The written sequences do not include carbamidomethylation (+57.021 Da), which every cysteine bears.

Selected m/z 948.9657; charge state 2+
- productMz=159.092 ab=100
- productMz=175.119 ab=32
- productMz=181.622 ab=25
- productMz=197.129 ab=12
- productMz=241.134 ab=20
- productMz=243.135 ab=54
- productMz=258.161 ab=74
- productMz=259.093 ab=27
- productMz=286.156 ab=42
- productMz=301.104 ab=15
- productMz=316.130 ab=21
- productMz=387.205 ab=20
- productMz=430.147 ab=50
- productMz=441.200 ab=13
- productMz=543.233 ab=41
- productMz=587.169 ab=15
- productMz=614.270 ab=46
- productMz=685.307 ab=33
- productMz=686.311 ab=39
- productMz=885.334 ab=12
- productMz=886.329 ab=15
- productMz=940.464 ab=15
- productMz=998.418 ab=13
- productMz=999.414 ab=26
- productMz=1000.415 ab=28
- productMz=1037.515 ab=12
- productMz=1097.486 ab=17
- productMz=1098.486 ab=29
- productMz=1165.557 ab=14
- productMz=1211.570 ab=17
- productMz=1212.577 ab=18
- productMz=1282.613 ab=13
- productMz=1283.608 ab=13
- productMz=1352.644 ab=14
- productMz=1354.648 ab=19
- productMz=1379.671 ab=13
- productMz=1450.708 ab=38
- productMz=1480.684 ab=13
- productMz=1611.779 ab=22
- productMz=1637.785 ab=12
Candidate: WVTYFNKPDIDAWEL
Probability: 0.70
Alternatives: none
Neutral mass: 1895.917 Da
Ions assigned: {"159.092": "imm W", "243.135": "y2-H2O+", "258.161": "a2+", "286.156": "b2+", "387.205": "b3+", "441.200": "int. PDID", "1379.671": "b11+", "1450.708": "b12+", "1611.779": "y13+"}

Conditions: Species: Cricetulus griseus. Recorded for this sample: strain: CHO-K1GS (non-antibody producing); material: cell pellet; medium: CD FortiCHO with 4 mM L-glutamine; treatment: cycloheximide before harvest; dose: 100 µg/ml for 5 min; time: 96 h (exponential phase). The sample was digested using trypsin. Fragmentation was carried out by HCD, with Orbitrap Eclipse as the instrument.